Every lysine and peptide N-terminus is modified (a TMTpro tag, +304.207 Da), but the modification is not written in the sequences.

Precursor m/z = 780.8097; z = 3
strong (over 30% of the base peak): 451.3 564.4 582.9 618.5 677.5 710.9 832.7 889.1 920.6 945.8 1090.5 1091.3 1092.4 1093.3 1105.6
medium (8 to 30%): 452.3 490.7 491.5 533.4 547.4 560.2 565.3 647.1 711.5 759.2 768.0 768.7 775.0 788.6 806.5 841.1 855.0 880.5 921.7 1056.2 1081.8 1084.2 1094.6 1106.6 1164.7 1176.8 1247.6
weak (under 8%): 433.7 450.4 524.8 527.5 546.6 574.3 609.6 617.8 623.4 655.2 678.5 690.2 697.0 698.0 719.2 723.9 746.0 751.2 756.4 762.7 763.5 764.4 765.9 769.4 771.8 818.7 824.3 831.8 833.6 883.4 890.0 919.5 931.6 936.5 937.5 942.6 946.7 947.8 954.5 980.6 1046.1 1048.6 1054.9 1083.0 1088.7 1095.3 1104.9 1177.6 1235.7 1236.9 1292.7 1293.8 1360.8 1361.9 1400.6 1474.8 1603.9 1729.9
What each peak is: 451.3 (y1), 452.3 (y1 isotope), 490.7 (b3²⁺), 524.8 (y6²⁺), 547.4 (y2-NH3 or b4²⁺), 564.4 (y2), 565.3 (y2 isotope), 582.9 (b5²⁺), 618.5 (b6²⁺), 647.1 (b7²⁺), 677.5 (y3), 678.5 (y3 isotope), 710.9 (b8²⁺), 768.0 (b9²⁺), 775.0 (precursor-H2O³⁺), 788.6 (y4-H2O), 806.5 (y4), 832.7 (b10²⁺), 889.1 (b11²⁺), 920.6 (y5), 921.7 (y5 isotope), 945.8 (b12²⁺), 980.6 (b3), 1048.6 (y6), 1088.7 (y7-NH3), 1105.6 (y7), 1106.6 (y7 isotope), 1164.7 (b5), 1176.8 (y8), 1177.6 (y8 isotope), 1235.7 (b6), 1292.7 (b7), 1293.8 (b7 isotope), 1360.8 (y10), 1361.9 (y10 isotope), 1474.8 (y11), 1603.9 (y12)
Rank 1: KENIAAGQNELLK
Estimated confidence: secure
Mods: only the fixed ones
Calculated mass: 2339.3994 Da
Mass error: +3.3 ppm
Bond coverage: 11 of 12
Neutral mass: 2339.407 Da
Stretches of unproven order: I4-A5

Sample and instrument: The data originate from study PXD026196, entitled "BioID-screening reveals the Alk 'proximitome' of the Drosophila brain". Biological source: Drosophila melanogaster. Experimental condition: material: larval brain; extract: streptavidin pull-down of biotinylated proteins. The digesting enzyme was trypsin. The measurements used Orbitrap Fusion Lumos as the mass spectrometer and CID for fragmentation. Expect fragment mass errors of up to 0.5 m/z.